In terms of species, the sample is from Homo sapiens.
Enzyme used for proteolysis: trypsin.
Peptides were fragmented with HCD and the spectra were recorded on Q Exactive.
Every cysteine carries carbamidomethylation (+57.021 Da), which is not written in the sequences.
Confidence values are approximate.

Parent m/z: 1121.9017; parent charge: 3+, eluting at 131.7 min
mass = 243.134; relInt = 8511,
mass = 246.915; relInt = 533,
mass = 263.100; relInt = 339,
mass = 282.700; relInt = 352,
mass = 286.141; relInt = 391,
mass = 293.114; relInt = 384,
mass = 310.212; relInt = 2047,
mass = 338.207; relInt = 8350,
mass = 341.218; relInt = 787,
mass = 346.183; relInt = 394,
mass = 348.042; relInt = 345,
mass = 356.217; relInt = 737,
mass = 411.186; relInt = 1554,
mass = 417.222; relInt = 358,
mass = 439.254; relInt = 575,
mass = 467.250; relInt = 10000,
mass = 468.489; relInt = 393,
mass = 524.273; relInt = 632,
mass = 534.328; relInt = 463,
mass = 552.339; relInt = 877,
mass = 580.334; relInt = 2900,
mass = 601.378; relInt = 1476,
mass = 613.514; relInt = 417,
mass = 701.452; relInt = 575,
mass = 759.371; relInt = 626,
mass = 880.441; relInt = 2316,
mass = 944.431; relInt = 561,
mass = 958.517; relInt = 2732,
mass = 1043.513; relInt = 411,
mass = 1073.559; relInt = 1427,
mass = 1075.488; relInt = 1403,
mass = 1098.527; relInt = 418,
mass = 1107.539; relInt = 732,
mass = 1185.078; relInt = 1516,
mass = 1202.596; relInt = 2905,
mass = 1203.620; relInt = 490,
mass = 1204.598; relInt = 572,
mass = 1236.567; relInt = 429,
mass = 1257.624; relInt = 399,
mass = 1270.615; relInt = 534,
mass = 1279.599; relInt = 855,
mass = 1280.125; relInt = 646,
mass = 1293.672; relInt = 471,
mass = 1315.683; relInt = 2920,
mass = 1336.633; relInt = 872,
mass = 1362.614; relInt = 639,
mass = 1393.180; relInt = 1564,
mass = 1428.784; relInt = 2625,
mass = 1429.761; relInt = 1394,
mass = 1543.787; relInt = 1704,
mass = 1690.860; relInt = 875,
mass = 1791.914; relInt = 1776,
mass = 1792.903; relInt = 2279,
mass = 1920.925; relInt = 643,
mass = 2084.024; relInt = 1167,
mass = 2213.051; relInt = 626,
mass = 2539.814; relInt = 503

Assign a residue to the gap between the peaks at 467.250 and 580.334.
A difference of 113.084 is observed; it matches leucine or isoleucine (L/I), residue mass 113.084.

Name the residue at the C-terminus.
Residue: lysine (K).

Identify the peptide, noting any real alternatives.
[-17.0265]-QILEILNSTGVEYETFDILEDEEVRQGLK
Conf.: 99%

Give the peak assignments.
internal LE (243.134) | internal FD (263.100) | internal GVE (286.141) | internal EY (293.114) | a(3) (310.212) | b(3) (338.207) | internal ILN (341.218) | internal ILE (356.217) | a(4) (439.254) | b(4) (467.250) | a(5) (552.339) | b(5) (580.334) | y(5) (601.378) | y(9) (1073.559) | y(18)-17^2 (1098.527) | y(20)^2 (1185.078) | y(10) (1202.596) | y(22)-17^2 (1270.615) | y(11) (1315.683) | y(12) (1428.784) | y(13) (1543.787) | y(14) (1690.860) | y(15) (1791.914) | y(15) 13C (1792.903) | y(17) (2084.024) | y(18) (2213.051)